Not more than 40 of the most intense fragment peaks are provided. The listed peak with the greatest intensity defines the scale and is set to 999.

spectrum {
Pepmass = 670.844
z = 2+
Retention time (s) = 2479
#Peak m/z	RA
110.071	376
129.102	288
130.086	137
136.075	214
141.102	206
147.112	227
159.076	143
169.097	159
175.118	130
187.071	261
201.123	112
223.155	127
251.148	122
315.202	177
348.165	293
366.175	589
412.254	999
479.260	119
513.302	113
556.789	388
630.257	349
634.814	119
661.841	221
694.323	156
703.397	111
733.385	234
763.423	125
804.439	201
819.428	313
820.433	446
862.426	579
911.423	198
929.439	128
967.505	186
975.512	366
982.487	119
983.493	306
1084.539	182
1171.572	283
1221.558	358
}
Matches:
1. EVHIEGYTPPAK (confident, 99%)
Mods: none | Molecular formula: C61H93N15O19 | Bond coverage: 8 of 11 | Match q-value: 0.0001 | Neutral mass: 1339.673 Da
Ions assigned: 110.071 immonium H; 129.102 y1-H2O; 130.086 y1-NH3; 136.075 immonium Y; 141.102 internal-PA-CO; 147.112 y1; 159.076 internal-EG-CO; 169.097 internal-PA; 187.071 internal-EG; 201.123 a2; 223.155 internal-HI-CO; 251.148 internal-HI; 315.202 y3; 348.165 b3-H2O; 366.175 b3; 412.254 y4; 479.260 b4; 513.302 y5; 556.789 y10^2; 661.841 p-H2O^2; 733.385 y7; 862.426 y8; 911.423 b8-H2O; 929.439 b8; 975.512 y9

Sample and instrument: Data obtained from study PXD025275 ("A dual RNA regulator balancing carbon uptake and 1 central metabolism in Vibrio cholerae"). Derived from Vibrio cholerae O1 biovar El Tor str. N16961. Sample details: material: cell lysate immunoprecipitate; genotype: wild type with SPA-tagged vcdP over-expression plasmid; treatment: anti-FLAG pull-down; medium: LB; time: mid-log phase. Proteins were subjected to digestion with trypsin. The measurements used Q Exactive Plus as the mass spectrometer and HCD for fragmentation.